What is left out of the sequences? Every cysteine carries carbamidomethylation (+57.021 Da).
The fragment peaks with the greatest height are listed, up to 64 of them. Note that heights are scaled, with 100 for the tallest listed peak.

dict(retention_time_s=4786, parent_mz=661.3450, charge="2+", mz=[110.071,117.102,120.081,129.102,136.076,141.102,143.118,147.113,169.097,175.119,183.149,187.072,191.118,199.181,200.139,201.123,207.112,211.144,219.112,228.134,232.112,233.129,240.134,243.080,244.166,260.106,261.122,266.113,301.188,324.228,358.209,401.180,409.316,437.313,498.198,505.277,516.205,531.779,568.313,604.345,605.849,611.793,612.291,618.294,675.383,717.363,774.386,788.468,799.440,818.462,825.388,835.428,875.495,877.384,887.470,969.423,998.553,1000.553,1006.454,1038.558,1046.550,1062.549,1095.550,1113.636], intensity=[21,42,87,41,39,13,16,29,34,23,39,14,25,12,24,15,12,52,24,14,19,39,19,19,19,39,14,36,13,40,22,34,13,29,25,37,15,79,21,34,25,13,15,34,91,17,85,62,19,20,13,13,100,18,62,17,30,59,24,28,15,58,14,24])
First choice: EGPYSLAVFGGPK (near certain, 99%)
Chemical formula: C62H92N14O18
Precursor error: +3.1 ppm
Backbone bonds with an ion: 11 of 12
Peak labels: y1 at 147.113, y2 at 244.166, y3 at 301.188, y4 at 358.209, y5 at 505.277, y6 at 604.345, y7 at 675.383, y8 at 788.468, y9 at 875.495, y10 at 1038.558, y11²⁺ at 568.313, b2 at 187.072, y1-H2O at 129.102, b3-H2O at 266.113, b5-H2O at 516.205, imm F at 120.081, imm Y at 136.076

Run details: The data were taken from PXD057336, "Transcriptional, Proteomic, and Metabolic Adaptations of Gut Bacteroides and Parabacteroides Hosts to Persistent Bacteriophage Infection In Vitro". Proteolysis was carried out with trypsin. Spectra from Orbitrap Exploris 480, fragmentation method HCD.